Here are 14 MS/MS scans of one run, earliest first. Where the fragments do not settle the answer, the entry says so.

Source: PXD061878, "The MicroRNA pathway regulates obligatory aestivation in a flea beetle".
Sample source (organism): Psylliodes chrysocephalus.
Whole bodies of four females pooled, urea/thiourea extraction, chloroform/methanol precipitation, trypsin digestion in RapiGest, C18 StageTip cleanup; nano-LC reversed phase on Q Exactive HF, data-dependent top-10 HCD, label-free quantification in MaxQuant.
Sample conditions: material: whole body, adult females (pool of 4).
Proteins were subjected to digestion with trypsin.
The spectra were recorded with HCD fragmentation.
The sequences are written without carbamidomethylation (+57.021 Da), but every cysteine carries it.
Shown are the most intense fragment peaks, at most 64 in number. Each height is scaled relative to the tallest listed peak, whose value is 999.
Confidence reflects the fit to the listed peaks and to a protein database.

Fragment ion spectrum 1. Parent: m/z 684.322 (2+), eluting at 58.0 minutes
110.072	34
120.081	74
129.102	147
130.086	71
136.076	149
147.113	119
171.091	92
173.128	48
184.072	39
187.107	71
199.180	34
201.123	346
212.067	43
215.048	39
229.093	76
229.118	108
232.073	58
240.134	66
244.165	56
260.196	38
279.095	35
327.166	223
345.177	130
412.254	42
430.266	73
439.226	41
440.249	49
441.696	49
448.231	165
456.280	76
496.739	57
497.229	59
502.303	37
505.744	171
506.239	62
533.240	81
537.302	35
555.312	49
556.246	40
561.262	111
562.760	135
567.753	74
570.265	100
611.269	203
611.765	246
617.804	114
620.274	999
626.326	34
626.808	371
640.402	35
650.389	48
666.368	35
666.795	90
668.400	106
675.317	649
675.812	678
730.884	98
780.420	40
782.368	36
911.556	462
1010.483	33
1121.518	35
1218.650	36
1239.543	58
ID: DIEDLELNLQK and a calcium ion in place of two protons (+37.947 Da), position not fixed by the fragments
ID confidence: 0.90
What each peak is:
- 129.102: y1-H2O
- 130.086: y1-NH3
- 147.113: y1
- 201.123: a2
- 229.118: b2
- 439.226: y7-H2O++
- 448.231: y7++
- 496.739: y8-H2O++
- 497.229: y8-NH3++
- 502.303: y4
- 505.744: y8++
- 561.262: y9-H2O++
- 570.265: y9++
- 617.804: y10-H2O++
- 626.808: y10++
- 675.317: precursor-H2O++
- 675.812: precursor-NH3++
- 782.368: y6
- 1010.483: y8
- 1121.518: y9-H2O

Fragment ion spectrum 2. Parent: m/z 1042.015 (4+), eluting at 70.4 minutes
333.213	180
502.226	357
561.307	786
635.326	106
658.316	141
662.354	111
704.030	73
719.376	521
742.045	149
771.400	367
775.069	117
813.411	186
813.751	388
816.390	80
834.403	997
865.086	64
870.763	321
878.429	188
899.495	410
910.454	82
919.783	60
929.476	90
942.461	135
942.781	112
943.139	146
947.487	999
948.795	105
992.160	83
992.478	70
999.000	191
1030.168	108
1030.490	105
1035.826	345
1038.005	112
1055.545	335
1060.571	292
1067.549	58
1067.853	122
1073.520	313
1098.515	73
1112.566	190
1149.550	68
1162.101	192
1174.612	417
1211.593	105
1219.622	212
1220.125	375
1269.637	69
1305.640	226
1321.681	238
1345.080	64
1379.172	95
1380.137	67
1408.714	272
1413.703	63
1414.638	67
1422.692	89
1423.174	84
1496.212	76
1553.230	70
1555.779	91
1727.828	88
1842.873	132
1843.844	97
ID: RTEN(deam)GVLKPGTDKENDQLLNVDGDFSFNLLDGTPMSVK
ID confidence: 0.95
Molecular formula: C179H286N48O64S; Bond coverage: 23 of 37
What each peak is:
- 333.213: y3
- 502.226: b4
- 561.307: y5
- 635.326: b12++
- 658.316: b6
- 662.354: y6
- 704.030: b19+++
- 719.376: y7
- 742.045: b20+++
- 771.400: b7
- 775.069: b21+++
- 813.411: b22+++
- 813.751: b22+++ isotope
- 816.390: y8-H2O
- 834.403: y8
- 870.763: b24+++
- 878.429: b16++
- 899.495: b8
- 919.783: b25+++
- 929.476: y9-H2O
- 942.461: b17++
- 947.487: y9
- 948.795: b26+++
- 999.000: b18++
- 1035.826: b28+++
- 1055.545: b19++
- 1060.571: y10
- 1073.520: b29+++
- 1112.566: b20++
- 1162.101: b21++
- 1174.612: y11
- 1219.622: b22++
- 1220.125: b22++ isotope
- 1269.637: b12
- 1305.640: b24++
- 1321.681: y12
- 1379.172: b25++
- 1408.714: y13
- 1422.692: b26++
- 1496.212: b27++
- 1553.230: b28++
- 1555.779: y14
- 1727.828: y16
- 1842.873: y17

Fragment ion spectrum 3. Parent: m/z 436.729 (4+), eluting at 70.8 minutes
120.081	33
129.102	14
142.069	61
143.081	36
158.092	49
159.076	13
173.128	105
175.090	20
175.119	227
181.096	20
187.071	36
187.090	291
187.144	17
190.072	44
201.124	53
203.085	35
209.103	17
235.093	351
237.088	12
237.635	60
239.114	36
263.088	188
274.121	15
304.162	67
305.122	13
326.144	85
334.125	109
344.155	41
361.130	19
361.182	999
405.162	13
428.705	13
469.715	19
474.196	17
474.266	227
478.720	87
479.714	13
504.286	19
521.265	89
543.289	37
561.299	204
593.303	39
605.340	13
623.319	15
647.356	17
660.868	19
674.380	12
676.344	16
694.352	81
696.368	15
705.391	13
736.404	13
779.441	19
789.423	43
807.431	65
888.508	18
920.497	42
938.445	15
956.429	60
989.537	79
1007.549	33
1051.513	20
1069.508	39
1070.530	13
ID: MMAAELAHTLLSLGER with an M+1 precursor
ID confidence: 0.99
Molecular formula: C74H127N21O23S2; Bond coverage: 11 of 15
What each peak is:
- 143.081: internal-AA
- 158.092: y1-NH3
- 159.076: internal-GE-CO
- 173.128: internal-LS-CO
- 175.090: internal-MA-CO
- 175.119: y1
- 181.096: y3++
- 187.071: internal-GE
- 201.124: internal-LS
- 203.085: internal-MA
- 209.103: internal-AH
- 235.093: a2
- 237.635: y4++
- 239.114: internal-HT
- 263.088: b2
- 274.121: internal-MAA
- 304.162: y2
- 334.125: b3
- 344.155: y3-NH3
- 361.182: y3
- 405.162: b4
- 469.715: b9-H2O++
- 474.266: y4
- 478.720: b9++
- 504.286: y9-H2O++
- 543.289: y5-H2O
- 561.299: y5
- 660.868: y12-H2O++
- 674.380: y6
- 705.391: y13++
- 888.508: y8
- 956.429: b9
- 1007.549: y9-H2O
- 1051.513: b10-H2O
- 1069.508: b10

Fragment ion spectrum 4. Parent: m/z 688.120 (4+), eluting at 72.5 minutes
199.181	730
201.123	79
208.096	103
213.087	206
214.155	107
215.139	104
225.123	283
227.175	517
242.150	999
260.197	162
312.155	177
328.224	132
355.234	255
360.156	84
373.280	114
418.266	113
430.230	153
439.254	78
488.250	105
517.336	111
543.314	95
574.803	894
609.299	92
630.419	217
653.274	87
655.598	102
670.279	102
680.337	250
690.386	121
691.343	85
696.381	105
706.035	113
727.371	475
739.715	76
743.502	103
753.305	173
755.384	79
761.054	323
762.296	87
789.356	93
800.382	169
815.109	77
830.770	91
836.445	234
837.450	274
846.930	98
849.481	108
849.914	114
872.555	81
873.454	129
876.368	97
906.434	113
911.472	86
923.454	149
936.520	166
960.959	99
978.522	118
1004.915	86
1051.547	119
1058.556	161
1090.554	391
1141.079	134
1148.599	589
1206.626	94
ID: LQLLTPFDKWDGKDLEDM(ox)TILIK with an M+1 precursor
ID confidence: 0.99
Molecular formula: C126H202N28O38S; Bond coverage: 11 of 22
What each peak is:
- 214.155: a2
- 225.123: b2-NH3
- 242.150: b2
- 260.197: y2
- 328.224: internal-LLT
- 355.234: b3
- 360.156: internal-PFD
- 373.280: y3
- 488.250: internal-PFDK
- 696.381: y12++
- 727.371: y18+++
- 761.054: y19+++
- 789.356: internal-PFDKWD
- 836.445: y21+++
- 846.930: y14++
- 849.481: y7
- 978.522: y8
- 1058.556: y18-CH4SO++
- 1090.554: y18++
- 1141.079: y19++
- 1206.626: y10

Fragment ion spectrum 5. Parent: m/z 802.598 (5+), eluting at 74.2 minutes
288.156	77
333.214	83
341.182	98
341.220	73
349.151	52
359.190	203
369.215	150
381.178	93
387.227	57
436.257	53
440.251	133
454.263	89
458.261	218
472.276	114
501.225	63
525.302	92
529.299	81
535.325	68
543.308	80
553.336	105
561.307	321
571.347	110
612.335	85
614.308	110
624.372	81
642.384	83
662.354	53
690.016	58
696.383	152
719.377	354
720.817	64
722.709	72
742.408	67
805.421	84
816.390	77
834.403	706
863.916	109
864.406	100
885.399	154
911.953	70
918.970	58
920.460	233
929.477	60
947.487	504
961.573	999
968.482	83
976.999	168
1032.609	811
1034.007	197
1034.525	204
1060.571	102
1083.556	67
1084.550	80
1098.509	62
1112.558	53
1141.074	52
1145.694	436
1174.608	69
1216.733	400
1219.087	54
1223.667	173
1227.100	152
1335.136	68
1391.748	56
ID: TENGVLKPGTDKENDQLLNVDGDFSFNLLDGTPMSVK with an M+1 precursor
ID confidence: 0.99
Molecular formula: C173H275N45O62S; Bond coverage: 18 of 36
What each peak is:
- 333.214: y3
- 341.220: internal-LLN
- 349.151: internal-SFN
- 501.225: b5
- 561.307: y5
- 614.308: b6
- 662.354: y6
- 719.377: y7
- 722.709: b20+++
- 742.408: b7
- 816.390: y8-H2O
- 834.403: y8
- 863.916: b16++
- 911.953: b17-NH3++
- 920.460: b17++
- 929.477: y9-H2O
- 947.487: y9
- 968.482: b18-NH3++
- 976.999: b18++
- 1060.571: y10
- 1083.556: b20++
- 1112.558: b11
- 1141.074: b21++
- 1174.608: y11
- 1227.100: b23++
- 1335.136: b25-H2O++

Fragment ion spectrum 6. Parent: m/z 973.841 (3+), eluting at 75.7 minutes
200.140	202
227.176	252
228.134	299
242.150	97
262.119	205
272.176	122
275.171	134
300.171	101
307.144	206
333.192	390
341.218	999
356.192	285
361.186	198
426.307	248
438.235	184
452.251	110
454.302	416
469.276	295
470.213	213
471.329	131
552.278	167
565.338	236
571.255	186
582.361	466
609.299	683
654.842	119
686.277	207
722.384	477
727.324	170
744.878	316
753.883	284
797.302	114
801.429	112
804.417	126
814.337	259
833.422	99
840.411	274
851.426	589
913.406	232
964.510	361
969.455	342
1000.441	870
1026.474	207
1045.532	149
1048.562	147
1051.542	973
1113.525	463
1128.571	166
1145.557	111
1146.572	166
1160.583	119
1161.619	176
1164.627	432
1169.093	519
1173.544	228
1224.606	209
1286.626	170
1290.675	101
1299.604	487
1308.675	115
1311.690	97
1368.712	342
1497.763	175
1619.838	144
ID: LLNLQPEDKEQLEGFLSIELGNYQK with an M+1 precursor
ID confidence: 0.99
Molecular formula: C131H208N32O43; Bond coverage: 17 of 24
What each peak is:
- 200.140: internal-LN-CO
- 227.176: b2
- 228.134: internal-LN
- 242.150: internal-LQ
- 275.171: y2
- 341.218: b3
- 356.192: internal-NLQ
- 426.307: a4
- 438.235: y3
- 454.302: b4
- 469.276: internal-LNLQ
- 552.278: y4
- 565.338: b5-NH3
- 582.361: b5
- 609.299: y5
- 654.842: b11++
- 722.384: y6
- 727.324: internal-PEDKEQ
- 804.417: b14++
- 833.422: y7-H2O
- 851.426: y7
- 964.510: y8
- 1051.542: y9
- 1164.627: y10
- 1169.093: y20++
- 1224.606: y21-NH3++
- 1290.675: b11-H2O
- 1308.675: b11
- 1311.690: y11
- 1368.712: y12
- 1497.763: y13

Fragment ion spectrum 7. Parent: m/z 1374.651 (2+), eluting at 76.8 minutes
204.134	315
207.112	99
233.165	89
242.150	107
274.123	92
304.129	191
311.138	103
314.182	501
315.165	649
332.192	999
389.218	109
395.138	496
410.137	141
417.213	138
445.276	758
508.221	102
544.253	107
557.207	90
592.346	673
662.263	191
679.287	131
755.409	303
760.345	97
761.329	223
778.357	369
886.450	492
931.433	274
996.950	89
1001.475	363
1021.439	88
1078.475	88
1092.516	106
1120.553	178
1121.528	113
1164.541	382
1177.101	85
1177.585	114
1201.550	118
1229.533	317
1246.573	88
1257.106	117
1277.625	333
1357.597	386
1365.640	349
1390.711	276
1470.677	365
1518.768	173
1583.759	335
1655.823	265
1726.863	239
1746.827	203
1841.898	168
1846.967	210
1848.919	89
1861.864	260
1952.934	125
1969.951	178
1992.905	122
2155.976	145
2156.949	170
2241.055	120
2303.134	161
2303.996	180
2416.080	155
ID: SFCLGNVQDAHQLLYDMYFIQGK with an M+1 precursor
ID confidence: 0.99
Molecular formula: C124H183N31O36S2; Bond coverage: 19 of 22
What each peak is:
- 204.134: y2
- 207.112: a2
- 242.150: internal-QL
- 274.123: internal-CL
- 311.138: internal-YF
- 314.182: y3-H2O
- 315.165: y3-NH3
- 332.192: y3
- 389.218: internal-FIQ
- 395.138: b3
- 410.137: internal-YDM
- 445.276: y4
- 508.221: b4
- 557.207: internal-DMYF
- 592.346: y5
- 662.263: b6-NH3
- 679.287: b6
- 755.409: y6
- 760.345: b7-H2O
- 761.329: b7-NH3
- 778.357: b7
- 886.450: y7
- 931.433: b16++
- 996.950: b17++
- 1001.475: y8
- 1021.439: b9
- 1078.475: b18++
- 1120.553: y19++
- 1164.541: y9
- 1177.101: y20++
- 1201.550: a11
- 1229.533: b11
- 1257.106: y21++
- 1277.625: y10
- 1357.597: b12
- 1365.640: precursor-NH3++
- 1390.711: y11
- 1470.677: b13
- 1518.768: y12
- 1583.759: b14
- 1655.823: y13
- 1726.863: y14
- 1746.827: b15
- 1841.898: y15
- 1861.864: b16
- 1952.934: y16-NH3
- 1969.951: y16
- 1992.905: b17
- 2155.976: b18

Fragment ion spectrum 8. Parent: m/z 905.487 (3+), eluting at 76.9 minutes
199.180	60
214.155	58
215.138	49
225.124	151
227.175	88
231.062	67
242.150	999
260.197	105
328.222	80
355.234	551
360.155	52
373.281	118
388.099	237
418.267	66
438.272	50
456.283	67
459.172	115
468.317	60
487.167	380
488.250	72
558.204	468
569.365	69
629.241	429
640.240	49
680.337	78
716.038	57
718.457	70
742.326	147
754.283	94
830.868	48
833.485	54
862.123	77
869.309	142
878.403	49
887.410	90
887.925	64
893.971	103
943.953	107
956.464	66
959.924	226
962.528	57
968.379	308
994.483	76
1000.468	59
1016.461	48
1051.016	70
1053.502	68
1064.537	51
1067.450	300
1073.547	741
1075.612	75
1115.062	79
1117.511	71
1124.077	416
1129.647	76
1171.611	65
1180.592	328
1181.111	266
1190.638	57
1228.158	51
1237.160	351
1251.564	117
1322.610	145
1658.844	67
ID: LQLLTPFDKWD(-h2o)GKDLEDMTILIK
ID confidence: 0.80
Other candidates: another sequence or form (confidence 0.20)
What each peak is:
- 199.180: internal-LL-CO
- 214.155: a2
- 215.138: internal-LT
- 225.124: b2-NH3
- 227.175: internal-LL
- 242.150: b2
- 260.197: y2
- 328.222: internal-LLT
- 355.234: b3
- 360.155: internal-PFD
- 373.281: y3
- 456.283: internal-QLLT
- 468.317: b4
- 488.250: internal-PFDK
- 569.365: b5
- 718.457: y6
- 833.485: y7
- 893.971: y15++
- 962.528: y8
- 1064.537: b18++
- 1073.547: y18++
- 1075.612: y9
- 1115.062: b19++
- 1124.077: y19++
- 1171.611: b20++
- 1180.592: y20++
- 1190.638: y10
- 1228.158: y21-H2O++
- 1237.160: y21++
- 1658.844: y14

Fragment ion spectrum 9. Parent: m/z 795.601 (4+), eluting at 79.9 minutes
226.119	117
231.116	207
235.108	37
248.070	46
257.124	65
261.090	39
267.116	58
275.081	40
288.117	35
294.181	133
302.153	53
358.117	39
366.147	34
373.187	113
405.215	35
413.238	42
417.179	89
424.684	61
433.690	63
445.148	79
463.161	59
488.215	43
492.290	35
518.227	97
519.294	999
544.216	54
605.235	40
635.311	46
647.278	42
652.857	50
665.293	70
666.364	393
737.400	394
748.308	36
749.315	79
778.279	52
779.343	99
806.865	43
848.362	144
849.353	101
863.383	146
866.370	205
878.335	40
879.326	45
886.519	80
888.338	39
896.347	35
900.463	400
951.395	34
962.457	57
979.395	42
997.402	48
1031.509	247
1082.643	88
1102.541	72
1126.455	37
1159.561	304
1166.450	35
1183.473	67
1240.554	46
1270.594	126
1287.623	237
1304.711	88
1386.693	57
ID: MVADTFNSMEGFSCNTVQGAMYAFPQFK with an M+1 precursor
ID confidence: 0.98
Molecular formula: C140H204N34O43S4; Bond coverage: 20 of 27
What each peak is:
- 226.119: internal-PQ
- 231.116: b2
- 235.108: internal-FS
- 248.070: internal-SC
- 257.124: internal-QGA
- 261.090: internal-ME
- 275.081: internal-CN
- 288.117: internal-ADT
- 294.181: y2
- 302.153: b3
- 366.147: internal-AMY
- 373.187: internal-FPQ
- 405.215: y3-NH3
- 417.179: b4
- 463.161: internal-SCNT
- 518.227: b5
- 519.294: y4
- 647.278: b6-H2O
- 665.293: b6
- 666.364: y5
- 737.400: y6
- 779.343: b7
- 848.362: b8-H2O
- 849.353: b8-NH3
- 866.370: b8
- 900.463: y7
- 979.395: b9-H2O
- 997.402: b9
- 1031.509: y8
- 1102.541: y9
- 1126.455: b10
- 1159.561: y10
- 1166.450: b11-NH3
- 1183.473: b11
- 1270.594: y11-NH3
- 1287.623: y11
- 1386.693: y12

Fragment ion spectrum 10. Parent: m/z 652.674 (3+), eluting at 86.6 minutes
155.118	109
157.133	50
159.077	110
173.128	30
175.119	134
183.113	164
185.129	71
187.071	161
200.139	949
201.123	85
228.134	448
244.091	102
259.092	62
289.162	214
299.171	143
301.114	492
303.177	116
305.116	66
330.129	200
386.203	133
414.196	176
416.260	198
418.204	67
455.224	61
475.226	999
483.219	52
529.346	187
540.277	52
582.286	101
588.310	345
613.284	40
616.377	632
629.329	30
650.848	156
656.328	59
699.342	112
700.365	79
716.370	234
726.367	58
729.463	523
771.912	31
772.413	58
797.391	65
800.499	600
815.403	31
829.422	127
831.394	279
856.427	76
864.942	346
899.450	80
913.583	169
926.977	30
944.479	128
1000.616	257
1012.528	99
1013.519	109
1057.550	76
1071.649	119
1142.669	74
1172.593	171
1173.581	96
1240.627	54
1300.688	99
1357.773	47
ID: NLADE(me)VKDLLDQIGEGGR
ID confidence: 0.85
Other candidates: another sequence or form (confidence 0.15)
Molecular formula: C82H138N24O31; Bond coverage: 14 of 17
What each peak is:
- 157.133: internal-LA-CO
- 159.077: internal-AD-CO
- 175.119: y1
- 185.129: internal-LA
- 187.071: internal-AD
- 200.139: a2
- 228.134: b2
- 244.091: internal-DQ
- 259.092: internal-DE(me)
- 289.162: y3
- 299.171: b3
- 301.114: internal-GEGG
- 330.129: internal-ADE(me)
- 386.203: a4
- 414.196: b4
- 418.204: y4
- 475.226: y5
- 588.310: y6
- 650.848: y12++
- 656.328: b6
- 699.342: y7-NH3
- 716.370: y7
- 771.912: y14++
- 829.422: y15++
- 831.394: y8
- 856.427: y16-NH3++
- 864.942: y16++
- 899.450: b8
- 944.479: y9
- 1012.528: b9
- 1172.593: y11
- 1240.627: b11
- 1300.688: y12

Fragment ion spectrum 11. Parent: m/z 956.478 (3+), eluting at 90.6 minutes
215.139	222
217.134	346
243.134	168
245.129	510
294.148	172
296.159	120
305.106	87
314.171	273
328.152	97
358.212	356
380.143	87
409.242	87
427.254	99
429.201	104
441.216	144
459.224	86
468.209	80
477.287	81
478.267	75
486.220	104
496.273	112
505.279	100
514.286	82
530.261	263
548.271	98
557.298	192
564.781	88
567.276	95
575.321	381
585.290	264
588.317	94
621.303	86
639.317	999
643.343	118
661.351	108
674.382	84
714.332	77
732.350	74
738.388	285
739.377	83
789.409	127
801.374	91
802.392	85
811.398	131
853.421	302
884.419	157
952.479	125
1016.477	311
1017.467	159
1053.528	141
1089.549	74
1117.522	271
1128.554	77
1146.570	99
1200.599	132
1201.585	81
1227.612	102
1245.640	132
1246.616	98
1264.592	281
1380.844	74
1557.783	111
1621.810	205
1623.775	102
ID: EIALSFPTETGVPFLFTYDVPTFM(ox)K with an M+1 precursor
ID confidence: 0.99
Molecular formula: C137H200N26O39S; Bond coverage: 16 of 24
What each peak is:
- 215.139: a2
- 217.134: internal-FP-CO
- 243.134: b2
- 245.129: internal-FP
- 294.148: y2
- 296.159: b3-H2O
- 314.171: b3
- 328.152: internal-PTE
- 358.212: internal-PFL
- 380.143: internal-TYD
- 409.242: b4-H2O
- 427.254: b4
- 429.201: internal-PTET
- 441.216: y3
- 478.267: y4-CH4SO
- 486.220: internal-PTETG
- 496.273: b5-H2O
- 505.279: internal-PFLF
- 514.286: b5
- 575.321: y5-CH4SO
- 585.290: internal-PTETGV
- 621.303: y5-H2O
- 639.317: y5
- 643.343: b6-H2O
- 661.351: b6
- 674.382: y6-CH4SO
- 738.388: y6
- 789.409: y7-CH4SO
- 802.392: y13-H2O++
- 811.398: y13++
- 853.421: y7
- 952.479: y8-CH4SO
- 1016.477: y8
- 1053.528: y9-CH4SO
- 1089.549: b10
- 1117.522: y9
- 1128.554: b11-H2O
- 1146.570: b11
- 1200.599: y10-CH4SO
- 1227.612: b12-H2O
- 1245.640: b12
- 1264.592: y10
- 1621.810: y13

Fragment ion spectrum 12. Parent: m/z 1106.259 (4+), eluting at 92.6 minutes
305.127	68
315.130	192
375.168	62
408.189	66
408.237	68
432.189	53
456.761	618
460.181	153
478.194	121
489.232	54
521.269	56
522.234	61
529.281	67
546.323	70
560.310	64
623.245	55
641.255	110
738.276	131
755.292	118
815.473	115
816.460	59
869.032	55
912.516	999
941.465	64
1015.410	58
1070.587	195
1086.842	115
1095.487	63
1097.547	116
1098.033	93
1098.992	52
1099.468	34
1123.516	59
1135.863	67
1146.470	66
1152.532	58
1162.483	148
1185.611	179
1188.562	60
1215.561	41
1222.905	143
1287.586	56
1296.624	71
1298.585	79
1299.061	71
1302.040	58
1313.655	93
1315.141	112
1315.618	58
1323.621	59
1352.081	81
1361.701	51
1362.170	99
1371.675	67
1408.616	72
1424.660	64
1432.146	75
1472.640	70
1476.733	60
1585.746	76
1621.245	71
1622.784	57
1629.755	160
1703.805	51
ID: EGQYYNPYFPGGAISM(ox)AQALYNEVIEYQDGTPPTASQIAK plus an aluminium ion in place of three protons (+23.958 Da), site not determined
ID confidence: 0.35
Other candidates: EGQYYNPYFP(ox)GGAISMAQALYNEVIEYQDGTPPTASQIAK plus an aluminium ion in place of three protons (+23.958 Da), site not determined (confidence 0.05); another sequence or form (confidence 0.60)
The doubt is over which residue is modified.
What each peak is under the best match:
- 315.130: b3
- 375.168: internal-YNP
- 408.189: internal-PYF
- 408.237: y8++
- 456.761: y9++
- 460.181: b4-H2O
- 478.194: b4
- 522.234: internal-NPYF
- 546.323: y5
- 623.245: b5-H2O
- 641.255: b5
- 738.276: b6-NH3
- 755.292: b6
- 815.473: y8
- 912.516: y9
- 1015.410: b8
- 1070.587: y11
- 1162.483: b9
- 1185.611: y12
- 1296.624: y13-NH3
- 1313.655: y13
- 1424.660: y26-NH3++
- 1476.733: y14
- 1629.755: y15

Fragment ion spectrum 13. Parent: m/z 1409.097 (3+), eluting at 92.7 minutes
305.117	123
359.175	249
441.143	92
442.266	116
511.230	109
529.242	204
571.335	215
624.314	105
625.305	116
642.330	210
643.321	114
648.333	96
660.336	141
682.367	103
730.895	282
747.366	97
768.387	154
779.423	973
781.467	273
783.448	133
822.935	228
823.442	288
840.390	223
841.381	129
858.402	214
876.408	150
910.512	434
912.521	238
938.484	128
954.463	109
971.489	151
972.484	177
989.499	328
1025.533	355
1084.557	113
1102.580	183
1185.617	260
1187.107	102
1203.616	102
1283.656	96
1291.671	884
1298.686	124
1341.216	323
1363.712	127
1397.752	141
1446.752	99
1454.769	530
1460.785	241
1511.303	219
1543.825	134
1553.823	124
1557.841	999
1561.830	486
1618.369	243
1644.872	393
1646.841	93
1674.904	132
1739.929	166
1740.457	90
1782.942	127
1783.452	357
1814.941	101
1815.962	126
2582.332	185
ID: NLMSTLSELITLNIVPIINTNDAVSPPPQIDEPIGGRPGK with an M+1 precursor
ID confidence: 0.99
Molecular formula: C186H311N49O60S; Bond coverage: 21 of 39
What each peak is:
- 359.175: b3
- 442.266: internal-ITLN
- 529.242: b5-H2O
- 571.335: y6
- 642.330: b6-H2O
- 643.321: b6-NH3
- 648.333: internal-PPPQID
- 660.336: b6
- 682.367: y13++
- 730.895: y14++
- 747.366: b7
- 779.423: y15++
- 781.467: y8
- 822.935: y16++
- 823.442: y16++ isotope
- 858.402: b8-H2O
- 876.408: b8
- 910.512: y9
- 971.489: b9-H2O
- 972.484: b9-NH3
- 989.499: b9
- 1025.533: y10
- 1084.557: b10-H2O
- 1102.580: b10
- 1185.617: b11-H2O
- 1203.616: b11
- 1291.671: y25++
- 1298.686: b12-H2O
- 1341.216: y26++
- 1363.712: y13
- 1397.752: y27++
- 1454.769: y28++
- 1460.785: y14
- 1511.303: y29++
- 1543.825: b14
- 1557.841: y15
- 1561.830: y30++
- 1618.369: y31++
- 1644.872: y16
- 1674.904: y32++
- 1739.929: b16
- 1782.942: y34++
- 1783.452: y34++ isotope
- 1814.941: y18
- 2582.332: y25

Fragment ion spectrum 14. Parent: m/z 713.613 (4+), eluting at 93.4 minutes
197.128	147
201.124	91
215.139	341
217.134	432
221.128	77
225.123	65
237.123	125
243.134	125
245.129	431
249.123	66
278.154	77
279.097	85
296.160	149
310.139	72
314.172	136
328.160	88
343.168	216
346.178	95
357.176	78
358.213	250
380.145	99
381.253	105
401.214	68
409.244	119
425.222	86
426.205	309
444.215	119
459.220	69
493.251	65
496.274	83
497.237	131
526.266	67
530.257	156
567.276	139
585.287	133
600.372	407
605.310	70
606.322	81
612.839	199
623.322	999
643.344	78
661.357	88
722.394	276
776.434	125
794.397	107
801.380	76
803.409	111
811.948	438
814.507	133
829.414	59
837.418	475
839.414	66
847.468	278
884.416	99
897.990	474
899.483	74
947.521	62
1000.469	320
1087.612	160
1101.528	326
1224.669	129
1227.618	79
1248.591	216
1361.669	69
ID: EIALSFPTETGVPFLFTYDVPTFMK with an M+1 precursor
ID confidence: 0.99
Molecular formula: C137H200N26O38S; Bond coverage: 14 of 24
What each peak is:
- 197.128: internal-VP
- 201.124: internal-LS
- 215.139: a2
- 217.134: internal-FP-CO
- 221.128: internal-FT-CO
- 225.123: b2-H2O
- 243.134: b2
- 245.129: internal-FP
- 249.123: internal-FT
- 278.154: y2
- 279.097: internal-YD
- 296.160: b3-H2O
- 314.172: b3
- 346.178: internal-FPT
- 358.213: internal-PFL
- 380.145: internal-TYD
- 409.244: b4-H2O
- 425.222: y3
- 496.274: b5-H2O
- 526.266: y4
- 585.287: internal-PTETGV
- 605.310: y5-H2O
- 623.322: y5
- 643.344: b6-H2O
- 661.357: b6
- 722.394: y6
- 794.397: y13-H2O++
- 803.409: y13++
- 837.418: y7
- 1000.469: y8
- 1101.528: y9
- 1227.618: b12-H2O
- 1248.591: y10
- 1361.669: y11